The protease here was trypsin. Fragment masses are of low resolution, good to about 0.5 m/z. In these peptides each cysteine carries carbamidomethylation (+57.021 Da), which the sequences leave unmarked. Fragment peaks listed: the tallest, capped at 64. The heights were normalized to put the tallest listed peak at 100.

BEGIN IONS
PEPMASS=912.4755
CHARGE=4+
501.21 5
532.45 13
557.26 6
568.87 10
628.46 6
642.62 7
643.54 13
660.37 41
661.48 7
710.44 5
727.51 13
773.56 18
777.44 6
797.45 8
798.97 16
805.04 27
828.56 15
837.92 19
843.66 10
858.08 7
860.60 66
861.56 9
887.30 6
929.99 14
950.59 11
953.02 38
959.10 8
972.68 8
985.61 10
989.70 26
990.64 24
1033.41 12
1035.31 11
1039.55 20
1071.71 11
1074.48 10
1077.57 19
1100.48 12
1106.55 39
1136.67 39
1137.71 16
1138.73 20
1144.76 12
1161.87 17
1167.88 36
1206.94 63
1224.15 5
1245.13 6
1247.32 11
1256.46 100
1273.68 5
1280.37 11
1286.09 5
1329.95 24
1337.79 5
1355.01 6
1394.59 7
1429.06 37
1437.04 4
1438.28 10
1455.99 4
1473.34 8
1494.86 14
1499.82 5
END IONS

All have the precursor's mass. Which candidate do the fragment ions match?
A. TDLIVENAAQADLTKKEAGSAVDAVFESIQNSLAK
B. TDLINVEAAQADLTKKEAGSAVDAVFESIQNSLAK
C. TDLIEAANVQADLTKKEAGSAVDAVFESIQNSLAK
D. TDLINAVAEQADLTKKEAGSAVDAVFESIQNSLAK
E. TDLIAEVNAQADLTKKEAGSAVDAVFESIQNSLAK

The answer is D. Matches (b and y ions) = 22 for A, 23 for B, 24 for C, 26 for D and 23 for E.

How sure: near certain
Identified fragments:
y(5) 532.45
y(6) 660.37
y(7) 773.56
y(8) 860.60
y(9) 989.70
y(10) 1136.67
y(10)++ 568.87
y(27)+++ 950.59
b(5) 557.26
b(6) 628.46
b(7) 727.51
b(14) 1455.99
b(24)++ 1206.94
b(24)+++ 805.04
b(25)++ 1256.46
b(25)+++ 837.92
b(26)++ 1329.95
b(27)++ 1394.59
b(27)+++ 929.99
b(30)+++ 1039.55
b(31)+++ 1077.57
b(32)+++ 1106.55
b(34)+++ 1167.88
y(9)-NH3 972.68
b(7)-NH3 710.44
b(13)-NH3 1337.79
b(25)-H2O++ 1247.32
b(28)-H2O++ 1429.06
y(6) isotope 661.48
y(8) isotope 861.56
y(10) isotope 1137.71